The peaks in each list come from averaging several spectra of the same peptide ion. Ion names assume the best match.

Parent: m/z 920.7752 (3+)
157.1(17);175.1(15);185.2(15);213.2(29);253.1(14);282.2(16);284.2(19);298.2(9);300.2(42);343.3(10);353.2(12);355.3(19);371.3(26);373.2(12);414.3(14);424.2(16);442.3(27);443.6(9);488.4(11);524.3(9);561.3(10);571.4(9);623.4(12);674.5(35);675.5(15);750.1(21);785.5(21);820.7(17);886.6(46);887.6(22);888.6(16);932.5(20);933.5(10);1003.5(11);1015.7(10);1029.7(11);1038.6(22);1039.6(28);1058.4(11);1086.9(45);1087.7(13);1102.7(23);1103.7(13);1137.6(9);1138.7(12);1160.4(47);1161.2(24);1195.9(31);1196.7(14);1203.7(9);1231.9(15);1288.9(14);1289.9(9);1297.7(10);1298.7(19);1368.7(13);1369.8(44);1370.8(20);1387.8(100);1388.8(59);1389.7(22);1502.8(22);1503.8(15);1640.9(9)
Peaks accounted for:
mz,ion
157.1,a2 or y1-H2O
175.1,y1
185.2,b2
282.2,b3-H2O
300.2,b3
343.3,a4
353.2,b4-H2O
371.3,b4
414.3,a5
424.2,b5-H2O
442.3,b5
488.4,y4
561.3,a6 or b12^2
571.4,b6-H2O
674.5,y6
675.5,y6 isotope
820.7,y15^2
886.6,y8
887.6,y8 isotope
1015.7,y9
1029.7,y19^2
1058.4,y20^2
1086.9,y21^2
1102.7,y10
1103.7,y10 isotope
1160.4,y22^2
1195.9,y23^2
1203.7,y11
1288.9,y25^2
1387.8,y13
1388.8,y13 isotope
1502.8,y14
1503.8,y14 isotope
Best match: SPDAAFGGFSALHDPSTSEPDSVSLLR
ID confidence: 0.99
Theoretical neutral mass: 2759.3039 Da | Backbone bonds with an ion: 17 of 26 | Stretches of unproven order: S1-P2, F9-L12, P15-S16, P20-D21, S22-V23, S24-L26

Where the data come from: Sample species: Zea mays. Precursors were fragmented using HCD. Expect fragment mass errors of up to 0.5 m/z.